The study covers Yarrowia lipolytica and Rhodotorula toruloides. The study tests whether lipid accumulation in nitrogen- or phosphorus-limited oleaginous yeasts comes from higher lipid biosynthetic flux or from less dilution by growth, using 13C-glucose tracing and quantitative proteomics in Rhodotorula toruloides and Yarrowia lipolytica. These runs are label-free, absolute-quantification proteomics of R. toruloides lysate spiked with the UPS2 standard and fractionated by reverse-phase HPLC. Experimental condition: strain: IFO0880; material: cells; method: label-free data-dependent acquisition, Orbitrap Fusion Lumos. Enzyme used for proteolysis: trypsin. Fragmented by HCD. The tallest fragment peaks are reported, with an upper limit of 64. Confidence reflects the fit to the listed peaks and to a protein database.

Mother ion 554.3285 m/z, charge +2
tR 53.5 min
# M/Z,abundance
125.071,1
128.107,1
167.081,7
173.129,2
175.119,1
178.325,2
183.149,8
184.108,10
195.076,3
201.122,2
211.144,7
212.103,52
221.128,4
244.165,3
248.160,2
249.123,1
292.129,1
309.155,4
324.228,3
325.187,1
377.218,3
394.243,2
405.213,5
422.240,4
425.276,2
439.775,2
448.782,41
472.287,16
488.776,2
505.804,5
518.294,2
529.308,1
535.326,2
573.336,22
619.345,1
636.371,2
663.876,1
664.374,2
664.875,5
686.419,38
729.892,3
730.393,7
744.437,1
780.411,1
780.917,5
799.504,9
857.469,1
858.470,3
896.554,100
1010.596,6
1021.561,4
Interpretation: PNPILTPSIR, probability 99%
Mass error: -2.1 ppm
Share of listed intensity explained: 86%
Cleavages seen: 7 of 9
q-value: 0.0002
Precursor neutral mass: 1106.642 Da
Stretches of unproven order: P7-I9
Annotation:
y8	896.554
b2	212.103
y8(2+)	448.782
y6	686.419
y5	573.336
y4	472.287
a2	184.108
y7	799.504
internal-PI-CO	183.149
internal-PI	211.144
y9	1010.596
y9(2+)	505.804
b4-NH3	405.213
b4	422.240
b3	309.155
internal-PIL	324.228
b2-NH3	195.076
internal-SI-CO	173.129
b5-NH3	518.294
internal-PILT	425.276
b5	535.326
internal-SI	201.122
a4	394.243
y8-H2O(2+)	439.775
b6	636.371
y1	175.119
internal-NPI	325.187
b6-NH3	619.345
b3-NH3	292.129